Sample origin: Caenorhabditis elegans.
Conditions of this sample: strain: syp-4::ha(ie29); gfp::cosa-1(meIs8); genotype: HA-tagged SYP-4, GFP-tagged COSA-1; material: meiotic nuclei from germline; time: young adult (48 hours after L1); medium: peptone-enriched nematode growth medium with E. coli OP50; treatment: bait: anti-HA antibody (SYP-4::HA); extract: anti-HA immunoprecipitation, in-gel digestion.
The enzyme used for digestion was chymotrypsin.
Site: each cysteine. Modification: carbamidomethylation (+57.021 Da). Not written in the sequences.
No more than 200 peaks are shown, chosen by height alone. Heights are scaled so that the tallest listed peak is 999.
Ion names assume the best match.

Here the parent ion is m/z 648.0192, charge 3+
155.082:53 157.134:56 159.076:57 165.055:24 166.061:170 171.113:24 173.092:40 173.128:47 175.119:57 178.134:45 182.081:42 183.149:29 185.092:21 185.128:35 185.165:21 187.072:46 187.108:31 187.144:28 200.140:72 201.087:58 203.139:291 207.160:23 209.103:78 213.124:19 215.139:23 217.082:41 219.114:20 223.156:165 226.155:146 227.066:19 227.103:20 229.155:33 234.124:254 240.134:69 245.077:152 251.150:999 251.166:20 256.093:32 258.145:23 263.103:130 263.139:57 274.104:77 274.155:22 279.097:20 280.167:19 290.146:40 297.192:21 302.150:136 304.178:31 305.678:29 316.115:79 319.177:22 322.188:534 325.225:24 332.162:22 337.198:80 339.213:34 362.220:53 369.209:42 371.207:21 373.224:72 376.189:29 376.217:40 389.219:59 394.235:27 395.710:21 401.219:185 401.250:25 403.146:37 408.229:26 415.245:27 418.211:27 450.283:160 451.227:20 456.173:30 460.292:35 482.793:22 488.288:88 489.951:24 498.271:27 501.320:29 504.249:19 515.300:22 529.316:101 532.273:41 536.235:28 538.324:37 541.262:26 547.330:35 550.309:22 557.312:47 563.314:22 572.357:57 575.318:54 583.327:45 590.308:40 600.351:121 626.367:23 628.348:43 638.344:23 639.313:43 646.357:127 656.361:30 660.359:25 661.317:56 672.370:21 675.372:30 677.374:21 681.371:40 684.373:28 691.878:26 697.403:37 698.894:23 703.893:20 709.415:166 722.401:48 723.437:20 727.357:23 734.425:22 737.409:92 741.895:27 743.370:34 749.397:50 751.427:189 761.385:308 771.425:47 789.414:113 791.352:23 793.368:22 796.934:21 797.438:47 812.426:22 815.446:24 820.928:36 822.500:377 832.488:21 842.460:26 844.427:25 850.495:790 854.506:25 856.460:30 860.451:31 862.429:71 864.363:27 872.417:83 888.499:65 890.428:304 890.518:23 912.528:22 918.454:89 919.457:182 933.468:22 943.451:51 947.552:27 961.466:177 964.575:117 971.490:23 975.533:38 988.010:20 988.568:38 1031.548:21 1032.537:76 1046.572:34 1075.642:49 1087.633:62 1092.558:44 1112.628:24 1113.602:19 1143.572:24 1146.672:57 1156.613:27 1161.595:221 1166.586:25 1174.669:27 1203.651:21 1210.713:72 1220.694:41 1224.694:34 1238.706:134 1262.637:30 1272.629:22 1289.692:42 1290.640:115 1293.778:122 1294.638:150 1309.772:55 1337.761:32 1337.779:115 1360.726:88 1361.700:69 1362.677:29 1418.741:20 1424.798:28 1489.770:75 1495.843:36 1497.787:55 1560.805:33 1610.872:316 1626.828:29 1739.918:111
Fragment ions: y2 +AL = 203.139 | y10 = 1092.558 | b2 +LH = 251.150 | b3 +A = 322.188 | b4 +K = 450.283 | b5 +P = 547.330 | b7 +GF = 751.427 | b7 2+ = 376.217 | b8 +V = 850.495 | b9 +P = 947.552 | b10 +K = 1075.642 | b10 2+ = 538.324 | b11 +Y = 1238.706 | b12 +V = 1337.779 | b13 +S = 1424.798 | b14 +A = 1495.843 | b15 +D = 1610.872 | b16 +E = 1739.918 | y2-H2O = 185.128 | b3-H2O = 304.178 | b8-H2O = 832.488 | b11-H2O = 1220.694 | b15-H2O 2+ = 796.934 | a2 = 223.156 | a8 = 822.500 | a11 = 1210.713 | a12 = 1309.772 | VSA-H2O internal = 240.134 | SAD-H2O internal = 256.093 | VSA internal = 258.145 | SAD internal = 274.104 | AKP internal = 297.192 | PGF internal = 302.150 | ADE internal = 316.115 | VPK internal = 325.225 | HAK internal = 337.198 | PKY internal = 389.219 | PGFV internal = 401.219 | SADE internal = 403.146 | VPKY internal = 488.288 | PGFVP internal = 498.271 | PKYVS internal = 575.318 | PGFVPK internal = 626.367 | PKYVSA internal = 646.357
Possible identities:
1) LHAKPGFVPKYVSADEAL (high)
Mass error: -0.1 ppm | Backbone bonds with an ion: 14 of 17 | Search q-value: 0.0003 | Species: Caenorhabditis elegans | Observed mass: 1941.036 Da